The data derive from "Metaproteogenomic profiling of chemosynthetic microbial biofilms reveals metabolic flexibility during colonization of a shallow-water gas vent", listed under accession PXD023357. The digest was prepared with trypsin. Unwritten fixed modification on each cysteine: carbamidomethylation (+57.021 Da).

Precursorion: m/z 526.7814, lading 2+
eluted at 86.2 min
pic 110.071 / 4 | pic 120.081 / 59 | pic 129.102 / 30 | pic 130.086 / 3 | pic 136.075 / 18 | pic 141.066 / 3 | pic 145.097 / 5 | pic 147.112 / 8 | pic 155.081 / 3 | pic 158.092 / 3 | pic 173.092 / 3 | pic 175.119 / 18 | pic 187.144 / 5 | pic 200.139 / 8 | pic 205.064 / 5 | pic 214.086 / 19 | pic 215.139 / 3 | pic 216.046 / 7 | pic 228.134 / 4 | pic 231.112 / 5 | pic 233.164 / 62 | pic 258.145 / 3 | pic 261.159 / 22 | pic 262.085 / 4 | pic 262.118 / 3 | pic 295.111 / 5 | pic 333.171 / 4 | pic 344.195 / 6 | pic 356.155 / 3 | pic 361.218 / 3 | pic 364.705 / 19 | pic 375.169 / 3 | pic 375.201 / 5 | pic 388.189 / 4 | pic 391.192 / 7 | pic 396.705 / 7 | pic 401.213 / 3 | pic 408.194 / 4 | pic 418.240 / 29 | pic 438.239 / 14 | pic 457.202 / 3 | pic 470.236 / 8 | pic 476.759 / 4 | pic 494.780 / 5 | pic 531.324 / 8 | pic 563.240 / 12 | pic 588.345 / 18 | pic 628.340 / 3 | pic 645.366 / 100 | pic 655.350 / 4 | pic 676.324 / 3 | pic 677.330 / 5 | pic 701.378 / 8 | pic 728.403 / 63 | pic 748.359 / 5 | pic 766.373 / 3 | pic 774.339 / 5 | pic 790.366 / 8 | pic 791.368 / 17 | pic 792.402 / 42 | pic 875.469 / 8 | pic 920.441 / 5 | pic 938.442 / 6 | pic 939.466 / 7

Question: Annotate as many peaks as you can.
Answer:
- y_1, 175.119
- y_3, 361.218
- y_4, 418.240
- y_5, 531.324
- y_6, 588.345
- y_7, 645.366
- y_8, 792.402
- y_8++, 396.705
- y_9, 939.466
- y_9++, 470.236
- b_2, 261.159
- b_3, 408.194
- y_1-NH3, 158.092
- y_3-NH3, 344.195
- y_4-NH3, 401.213
- y_7-NH3, 628.340
- y_8-CH4SO, 728.403
- y_8-CH4SO++, 364.705
- y_8-NH3++, 388.189
- y_9-CH4SO, 875.469
- y_9-CH4SO++, 438.239
- a_2, 233.164
- precursor-CH4SO++, 494.780
- internal M(+15.99)G, 205.064
- internal GGI, 228.134
- internal IGS, 258.145
- internal M(+15.99)GG, 262.085
- internal FM(+15.99), 295.111
- internal M(+15.99)GGI, 375.169
- immonium F, 120.081

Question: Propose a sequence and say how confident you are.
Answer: LFM(+15.99)GGIGSVR
Estimated confidence: 99%

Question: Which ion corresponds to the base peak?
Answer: The signal at m/z 645.366 is annotated y_7: the last 7 residues (GGIGSVR), charge 1+.

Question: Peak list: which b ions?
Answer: b2 and b3.